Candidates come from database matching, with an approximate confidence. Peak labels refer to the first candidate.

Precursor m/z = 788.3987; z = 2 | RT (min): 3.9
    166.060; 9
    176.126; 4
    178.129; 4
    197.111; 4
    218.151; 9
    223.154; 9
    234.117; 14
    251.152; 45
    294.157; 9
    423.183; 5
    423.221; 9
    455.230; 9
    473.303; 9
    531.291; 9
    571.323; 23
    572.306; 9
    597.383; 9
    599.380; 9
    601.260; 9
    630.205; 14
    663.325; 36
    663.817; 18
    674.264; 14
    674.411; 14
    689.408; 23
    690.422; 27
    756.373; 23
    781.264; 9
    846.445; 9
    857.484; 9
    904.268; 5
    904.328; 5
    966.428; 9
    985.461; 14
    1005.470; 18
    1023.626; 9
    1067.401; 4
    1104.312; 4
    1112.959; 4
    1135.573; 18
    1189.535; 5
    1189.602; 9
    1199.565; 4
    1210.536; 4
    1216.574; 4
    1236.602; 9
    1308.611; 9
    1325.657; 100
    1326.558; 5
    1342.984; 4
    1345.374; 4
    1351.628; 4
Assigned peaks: y2 (218.15); y6 (571.32); y10 (985.46); y13 (1325.66); y13^2 (663.33); b2 (251.15); b9 (1005.47); b11 (1216.57); y13-17 (1308.61); b11-17 (1199.57); a2 (223.15); int PDKN (455.23)
Possible peptides:
- LHPDKNANDPNAAAK (confidence 0.90)
Formula: C66H106N22O23
Calculated mass: 1574.7801 Da
Precursor error: +1.7 ppm
Share of listed intensity explained: 43%
Bond coverage: 5 of 14
Order taken from the database: L1-H2, P3-K5, N6-D9, P10-N11, A14-K15

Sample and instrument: Sample conditions: organism: Schwanniomyces etchellsii; strain: CECT 11406; material: yeast cells. Proteins were proteolysed with trypsin. Instrument: TripleTOF 6600+.